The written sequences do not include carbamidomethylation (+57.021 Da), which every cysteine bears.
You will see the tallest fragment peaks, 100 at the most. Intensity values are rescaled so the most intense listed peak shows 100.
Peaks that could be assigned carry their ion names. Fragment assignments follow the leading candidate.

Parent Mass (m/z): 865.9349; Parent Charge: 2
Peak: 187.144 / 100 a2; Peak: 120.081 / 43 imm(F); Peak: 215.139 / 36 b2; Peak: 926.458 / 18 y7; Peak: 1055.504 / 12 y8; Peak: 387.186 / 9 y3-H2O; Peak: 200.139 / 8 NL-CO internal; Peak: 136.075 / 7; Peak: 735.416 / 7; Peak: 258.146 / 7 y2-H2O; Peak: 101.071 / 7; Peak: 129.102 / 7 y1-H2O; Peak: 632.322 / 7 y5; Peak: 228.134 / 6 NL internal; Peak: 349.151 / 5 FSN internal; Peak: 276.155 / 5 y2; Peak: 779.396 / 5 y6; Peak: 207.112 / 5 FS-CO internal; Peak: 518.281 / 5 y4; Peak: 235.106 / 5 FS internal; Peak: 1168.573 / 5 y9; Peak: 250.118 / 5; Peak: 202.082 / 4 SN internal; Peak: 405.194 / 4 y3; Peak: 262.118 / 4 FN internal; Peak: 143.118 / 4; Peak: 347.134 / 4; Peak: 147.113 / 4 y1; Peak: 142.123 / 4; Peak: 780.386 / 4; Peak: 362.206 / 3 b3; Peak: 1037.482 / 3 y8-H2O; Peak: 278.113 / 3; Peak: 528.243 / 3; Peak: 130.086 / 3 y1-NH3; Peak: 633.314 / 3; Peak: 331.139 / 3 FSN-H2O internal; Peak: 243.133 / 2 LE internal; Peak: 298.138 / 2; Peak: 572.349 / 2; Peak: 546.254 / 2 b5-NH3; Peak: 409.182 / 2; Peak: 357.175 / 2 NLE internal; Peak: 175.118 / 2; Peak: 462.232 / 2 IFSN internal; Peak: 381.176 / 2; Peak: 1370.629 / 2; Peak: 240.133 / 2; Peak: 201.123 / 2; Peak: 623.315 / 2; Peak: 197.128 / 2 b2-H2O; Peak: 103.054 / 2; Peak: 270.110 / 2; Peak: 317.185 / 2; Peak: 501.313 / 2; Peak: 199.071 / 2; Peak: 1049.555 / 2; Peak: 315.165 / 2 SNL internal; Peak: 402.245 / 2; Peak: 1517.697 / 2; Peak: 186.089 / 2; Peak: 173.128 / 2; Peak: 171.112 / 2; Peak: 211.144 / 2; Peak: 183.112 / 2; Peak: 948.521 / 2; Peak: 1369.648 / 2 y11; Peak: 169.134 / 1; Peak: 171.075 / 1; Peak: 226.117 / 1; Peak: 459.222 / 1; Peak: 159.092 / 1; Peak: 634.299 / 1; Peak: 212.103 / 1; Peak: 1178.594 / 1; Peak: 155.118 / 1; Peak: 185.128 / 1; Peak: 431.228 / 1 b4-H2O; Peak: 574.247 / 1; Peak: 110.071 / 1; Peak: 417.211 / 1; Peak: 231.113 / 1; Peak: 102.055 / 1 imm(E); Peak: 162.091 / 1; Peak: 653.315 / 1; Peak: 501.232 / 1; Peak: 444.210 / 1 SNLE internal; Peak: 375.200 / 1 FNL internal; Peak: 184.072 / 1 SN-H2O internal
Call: TIFSNLEFFNLEEK, probability 0.99
PTMs: none | Elemental formula: C81H119N17O25 | Calculated mass: 1729.8563 Da | Bonds covered: 11 of 13 | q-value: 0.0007 | Residues whose order the peaks leave open: T1-I2, S4-N5

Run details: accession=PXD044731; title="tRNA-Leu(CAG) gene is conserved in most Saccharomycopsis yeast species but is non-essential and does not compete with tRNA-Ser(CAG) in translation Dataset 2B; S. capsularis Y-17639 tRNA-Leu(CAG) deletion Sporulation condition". Biological source: Saccharomycopsis capsularis. Experimental condition: strain: NRRL Y-17639; genotype: tRNA-Leu(CAG) deletion; material: cells; treatment: sporulation condition; medium: YM agar; time: 24 days at 25 °C. Digestion of the proteins employed trypsin. Instrument | Q Exactive. Peaks come from MaxQuant's processed lists, in which most multiply charged fragments are given as 1+.